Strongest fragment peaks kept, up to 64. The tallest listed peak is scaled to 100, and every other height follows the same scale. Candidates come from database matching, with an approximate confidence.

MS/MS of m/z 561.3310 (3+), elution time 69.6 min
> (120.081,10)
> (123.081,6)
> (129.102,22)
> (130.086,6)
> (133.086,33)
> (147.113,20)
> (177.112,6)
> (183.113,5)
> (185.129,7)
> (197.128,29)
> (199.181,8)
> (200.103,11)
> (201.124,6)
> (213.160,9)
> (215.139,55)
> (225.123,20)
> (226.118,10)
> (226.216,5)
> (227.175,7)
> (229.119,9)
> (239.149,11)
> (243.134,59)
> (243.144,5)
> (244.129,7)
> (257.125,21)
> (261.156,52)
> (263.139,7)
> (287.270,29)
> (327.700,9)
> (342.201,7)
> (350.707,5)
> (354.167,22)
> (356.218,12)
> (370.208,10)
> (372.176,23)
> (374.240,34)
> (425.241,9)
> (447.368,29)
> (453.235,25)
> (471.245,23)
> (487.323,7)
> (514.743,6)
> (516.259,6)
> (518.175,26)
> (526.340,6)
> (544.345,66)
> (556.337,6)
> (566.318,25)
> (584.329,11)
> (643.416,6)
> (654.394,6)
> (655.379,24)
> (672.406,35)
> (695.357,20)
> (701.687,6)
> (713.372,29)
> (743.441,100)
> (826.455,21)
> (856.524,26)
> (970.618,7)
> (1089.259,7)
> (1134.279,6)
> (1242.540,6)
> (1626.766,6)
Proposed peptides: {"ELEVLELIAQGLINK": 0.99}
Mods: none; Precursor mass error: +3.0 ppm; Bonds covered: 13 of 14; Source protein: Stage 0 sporulation protein A homolog (Cthe_1267, A3DEX0); Residues: 159-173; Precursor neutral mass: 1680.971 Da
Fragment assignments:
> (120.081,10) [unknown]
> (123.081,6) [unknown]
> (129.102,22) [y1-H2O]
> (130.086,6) [y1-NH3]
> (133.086,33) [unknown]
> (147.113,20) [y1]
> (177.112,6) [unknown]
> (183.113,5) [unknown]
> (185.129,7) [int(IA)]
> (197.128,29) [unknown]
> (199.181,8) [int(LI-CO)]
> (200.103,11) [int(AQ)]
> (201.124,6) [int(EV-CO)]
> (213.160,9) [int(VL)]
> (215.139,55) [a2]
> (225.123,20) [b2-H2O]
> (226.118,10) [unknown]
> (226.216,5) [unknown]
> (227.175,7) [int(LI)]
> (229.119,9) [int(EV)]
> (239.149,11) [unknown]
> (243.134,59) [b2]
> (243.144,5) [y2-H2O]
> (244.129,7) [y2-NH3]
> (257.125,21) [int(AQG)]
> (261.156,52) [y2]
> (263.139,7) [unknown]
> (287.270,29) [unknown]
> (327.700,9) [unknown]
> (342.201,7) [int(LEV)]
> (350.707,5) [unknown]
> (354.167,22) [b3-H2O]
> (356.218,12) [int(LEL)]
> (370.208,10) [int(IAQG)]
> (372.176,23) [b3]
> (374.240,34) [y3]
> (425.241,9) [unknown]
> (447.368,29) [unknown]
> (453.235,25) [b4-H2O]
> (471.245,23) [b4]
> (487.323,7) [y4]
> (514.743,6) [unknown]
> (516.259,6) [unknown]
> (518.175,26) [unknown]
> (526.340,6) [unknown]
> (544.345,66) [y5]
> (556.337,6) [a5]
> (566.318,25) [b5-H2O]
> (584.329,11) [b5]
> (643.416,6) [unknown]
> (654.394,6) [unknown]
> (655.379,24) [y6-NH3]
> (672.406,35) [y6]
> (695.357,20) [b6-H2O]
> (701.687,6) [unknown]
> (713.372,29) [b6]
> (743.441,100) [y7]
> (826.455,21) [b7]
> (856.524,26) [y8]
> (970.618,7) [unknown]
> (1089.259,7) [unknown]
> (1134.279,6) [unknown]
> (1242.540,6) [unknown]
> (1626.766,6) [unknown]

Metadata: The sample: organism: SEM1b microbial consortium (Ruminiclostridium thermocellum, Coprothermobacter proteolyticus, Methanothermobacter thermautotrophicus and others); material: cells from culture; medium: spruce cellulose medium; time: 13 h. The peptides result from digestion with trypsin. The mass spectrometer used was Q Exactive, with HCD as the fragmentation method.